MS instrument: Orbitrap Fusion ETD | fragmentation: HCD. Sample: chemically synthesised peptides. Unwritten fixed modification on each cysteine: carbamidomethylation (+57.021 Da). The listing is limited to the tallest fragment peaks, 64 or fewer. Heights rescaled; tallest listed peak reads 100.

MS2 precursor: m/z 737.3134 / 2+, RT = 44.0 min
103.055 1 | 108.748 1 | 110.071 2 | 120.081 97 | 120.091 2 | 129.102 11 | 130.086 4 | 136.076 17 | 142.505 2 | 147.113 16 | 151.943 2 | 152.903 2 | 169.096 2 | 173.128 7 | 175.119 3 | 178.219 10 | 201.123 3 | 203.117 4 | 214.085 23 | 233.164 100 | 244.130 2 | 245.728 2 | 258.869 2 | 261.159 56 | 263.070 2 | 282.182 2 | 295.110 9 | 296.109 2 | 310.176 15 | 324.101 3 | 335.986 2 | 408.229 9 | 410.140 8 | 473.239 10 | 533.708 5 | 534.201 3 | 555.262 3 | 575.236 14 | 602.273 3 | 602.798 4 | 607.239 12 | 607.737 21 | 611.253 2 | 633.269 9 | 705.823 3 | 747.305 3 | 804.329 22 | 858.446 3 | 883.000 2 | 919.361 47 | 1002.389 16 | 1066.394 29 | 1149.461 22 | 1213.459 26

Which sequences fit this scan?
FLFM(+15.99)DGNCYYK, 0.99

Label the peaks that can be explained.
120.081,immonium F
129.102,y1-H2O
130.086,y1-NH3
136.076,immonium Y
147.113,y1
233.164,a2
261.159,b2
263.070,int M(+15.99)D
295.110,int FM(+15.99)
296.109,int CY-CO
310.176,y2
324.101,int CY
408.229,b3
410.140,int FM(+15.99)D
473.239,y3
533.708,y8^2
534.201,y8^2 isotope
555.262,b4
575.236,y9-CH4SO^2
607.239,y9^2
633.269,y4
747.305,y5
804.329,y6
919.361,y7
1002.389,y8-CH4SO
1066.394,y8
1149.461,y9-CH4SO
1213.459,y9

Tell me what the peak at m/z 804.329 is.
m/z 804.329: y6, the last 6 residues (GNCYYK), charge 1+.

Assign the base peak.
It is a2 at m/z 233.164: the first 2 residues (FL), charge 1+, minus CO.

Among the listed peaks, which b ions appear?
b2, b3 and b4.

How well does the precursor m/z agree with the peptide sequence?
Calc. m/z 737.3125, error +1.2 ppm.